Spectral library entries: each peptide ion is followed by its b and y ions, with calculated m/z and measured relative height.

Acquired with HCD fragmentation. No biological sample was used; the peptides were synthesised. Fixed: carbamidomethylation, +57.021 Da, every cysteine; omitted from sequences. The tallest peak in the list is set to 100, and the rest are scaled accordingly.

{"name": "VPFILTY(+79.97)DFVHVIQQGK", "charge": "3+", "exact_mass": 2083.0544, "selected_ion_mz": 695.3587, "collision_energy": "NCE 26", "mzs": [814.398, 944.474, 870.940, 757.856, 197.128, 707.332, 344.197, 457.281, 706.836, 993.000, 405.235, 573.336, 672.404, 809.463, 528.303, 570.365, 147.113, 204.134, 460.251, 756.370, 876.942, 1029.469, 1176.538, 908.531], "intensities": [100, 64, 45, 42, 16, 16, 13, 13, 13, 13, 11, 9, 9, 9, 5, 5, 4, 4, 4, 4, 4, 4, 4, 2], "annotation": ["y13++", "y15++", "y14++", "y12++", "b2", "y11++", "b3", "b4", "b11++", "y16++", "y7++", "y5", "y6", "y7", "y9++", "b5", "y1", "y2", "y4", "b12++", "b14++", "b8", "b9", "y8"]}

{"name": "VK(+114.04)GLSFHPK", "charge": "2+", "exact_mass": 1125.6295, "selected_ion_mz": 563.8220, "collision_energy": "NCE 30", "mzs": [244.166, 785.430, 514.288, 883.478, 615.325, 147.113, 342.214, 728.409, 381.224, 1027.568, 442.243, 528.293, 746.420, 512.319], "intensities": [100, 57, 27, 14, 8, 7, 6, 5, 4, 4, 2, 2, 2, 1], "annotation": ["y2", "y7", "y8++", "b7", "y5", "y1", "b2", "y6", "y3", "y8", "b7++", "y4", "b6", "b4"]}

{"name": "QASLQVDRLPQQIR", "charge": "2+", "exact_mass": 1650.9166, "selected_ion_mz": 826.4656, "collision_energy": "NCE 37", "mzs": [455.783, 175.119, 641.373, 754.457, 200.103, 287.135, 910.558, 1236.670, 400.219, 726.918, 898.474, 1011.558, 1108.611, 288.203, 416.262, 627.346], "intensities": [100, 69, 69, 38, 31, 19, 19, 19, 12, 12, 12, 12, 12, 6, 6, 6], "annotation": ["y7++", "y1", "y5", "y6", "b2", "b3", "y7", "b11", "b4", "y12++", "b8", "b9", "b10", "y2", "y3", "b6"]}

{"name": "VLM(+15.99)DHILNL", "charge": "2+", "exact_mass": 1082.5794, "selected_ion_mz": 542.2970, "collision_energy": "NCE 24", "mzs": [838.449, 476.750, 246.145, 871.434, 952.492, 213.160, 725.365, 132.102, 492.763, 984.518, 724.399, 612.281, 419.728, 359.229, 363.186, 360.195, 609.372, 436.221, 472.313, 475.222], "intensities": [100, 71, 66, 66, 53, 34, 32, 28, 16, 14, 11, 10, 9, 7, 5, 4, 4, 3, 2, 1], "annotation": ["b7", "b8++", "y2", "y7", "b8", "b2", "b6", "y1", "y8++", "y8", "y6", "b5", "b7++", "y3", "b6++", "b3", "y5", "y7++", "y4", "b4"]}

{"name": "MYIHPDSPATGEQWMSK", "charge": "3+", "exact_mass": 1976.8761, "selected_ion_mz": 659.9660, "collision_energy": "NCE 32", "mzs": [865.387, 844.366, 234.145, 966.435, 545.254, 551.265, 365.185, 1012.456, 679.323, 295.111, 808.366, 147.113, 471.213, 1037.472, 422.687, 757.334, 483.721, 1433.637, 557.255, 567.766, 408.195, 506.731, 714.317, 717.322, 785.851, 1134.525, 1170.525, 379.171, 650.287, 923.925, 1113.503, 585.766, 807.356, 941.419, 1221.557, 1299.567, 1427.626, 340.165, 1336.584, 842.393], "intensities": [100, 84, 81, 74, 68, 60, 51, 48, 43, 41, 33, 32, 18, 17, 14, 13, 10, 10, 9, 9, 5, 5, 5, 5, 5, 5, 5, 4, 4, 4, 4, 3, 3, 3, 3, 3, 3, 2, 2, 1], "annotation": ["y7", "b7", "y2", "y8", "b4", "y4", "y3", "b9", "y5", "b2", "y6", "y1", "b8++", "y9", "b7++", "b6", "y8++", "y13", "b10++", "y10++", "b3", "b9++", "b13++", "y13++", "y14++", "y10", "b11", "b6++", "b12++", "y16++", "b10", "b11++", "b14++", "b8", "y11", "b12", "b13", "y5++", "y12", "y15++"]}

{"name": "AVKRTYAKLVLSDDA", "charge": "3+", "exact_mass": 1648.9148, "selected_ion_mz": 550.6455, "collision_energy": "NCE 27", "mzs": [780.941, 723.427, 622.398, 205.082, 565.856, 665.914, 516.322, 740.412, 790.457, 320.109, 407.141, 171.113, 459.780, 520.225, 789.946, 918.552], "intensities": [100, 65, 47, 45, 39, 26, 15, 14, 8, 6, 6, 5, 5, 5, 5, 3], "annotation": ["b14++", "b13++", "b11++", "y2", "b10++", "b12++", "b9++", "y13++", "b7", "y3", "y4", "b2", "b8++", "y5", "y14++", "b8"]}

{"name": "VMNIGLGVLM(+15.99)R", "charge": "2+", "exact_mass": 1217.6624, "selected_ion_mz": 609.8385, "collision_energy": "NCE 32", "mzs": [761.434, 345.159, 591.328, 231.116, 988.561, 704.412, 874.518, 435.238, 175.119, 534.307, 458.243, 322.154, 515.265, 1119.601, 628.349, 437.763], "intensities": [100, 76, 49, 36, 30, 18, 18, 10, 9, 6, 5, 4, 3, 3, 2, 1], "annotation": ["y7", "b3", "y5", "b2", "y9", "y6", "y8", "y3", "y1", "y4", "b4", "y2", "b5", "y10", "b6", "y8++"]}

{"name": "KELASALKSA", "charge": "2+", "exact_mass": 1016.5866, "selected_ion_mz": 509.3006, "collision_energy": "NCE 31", "mzs": [713.419, 177.087, 305.182, 600.335, 760.456, 464.777, 841.514, 889.499, 258.145, 647.372, 576.335, 442.266, 489.303, 371.229], "intensities": [100, 59, 53, 47, 38, 32, 32, 29, 18, 18, 15, 12, 12, 9], "annotation": ["b7", "y2", "y3", "b6", "y8", "b9++", "b8", "y9", "b2", "y7", "y6", "b4", "y5", "b3"]}

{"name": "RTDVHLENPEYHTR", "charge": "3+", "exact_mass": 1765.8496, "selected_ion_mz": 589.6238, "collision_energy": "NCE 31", "mzs": [305.159, 802.384, 609.310, 483.244, 426.222, 916.427, 373.183, 472.251, 401.696, 1045.470, 361.701, 576.289, 965.480, 705.331, 697.844, 1158.554, 175.119, 413.226, 596.291, 851.437, 458.717, 276.167, 531.770, 579.781, 722.394, 207.116, 648.310, 796.876, 288.648, 523.239, 677.823, 746.352, 1191.575], "intensities": [100, 86, 71, 69, 60, 54, 46, 46, 43, 39, 35, 35, 20, 17, 15, 14, 12, 12, 12, 12, 9, 7, 6, 6, 6, 5, 5, 3, 2, 2, 2, 2, 2], "annotation": ["b5++", "y6", "b5", "b8++", "b7++", "y7", "b3", "b4", "y6++", "y8", "b6++", "y4", "b8", "y5", "y11++", "y9", "y1", "y3", "b10++", "b7", "y7++", "y2", "b9++", "y9++", "b6", "y3++", "y10++", "b13++", "y4++", "y8++", "b11++", "b12++", "b10"]}